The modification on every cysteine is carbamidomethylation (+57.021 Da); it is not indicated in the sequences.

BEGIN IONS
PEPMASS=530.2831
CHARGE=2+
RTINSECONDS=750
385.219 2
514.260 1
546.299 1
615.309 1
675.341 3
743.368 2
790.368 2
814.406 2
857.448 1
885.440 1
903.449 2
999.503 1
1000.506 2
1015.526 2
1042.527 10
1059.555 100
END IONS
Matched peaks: 546.30 is y5; 675.34 is y6 +E; 790.37 is y7 +D; 903.45 is y8 +L; 385.22 is b3 +RLD; 514.26 is b4 +E; 615.31 is b5 +T; 743.37 is b6 +Q; 814.41 is b7 +A; 885.44 is b8 +A; 857.45 is a8; 1059.56 is prec
Peptide call: RLDETQAAR 0.90
Mods: none
Bond coverage: 8 of 8
Species: Caulobacter vibrioides
Neutral mass: 1058.552 Da

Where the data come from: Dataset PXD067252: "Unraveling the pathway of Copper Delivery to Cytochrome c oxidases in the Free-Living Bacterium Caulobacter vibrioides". The specimen is from Caulobacter vibrioides NA1000. Conditions of this sample: strain: NA1000; material: whole cells. The digestion used trypsin. MS instrument: timsTOF Pro.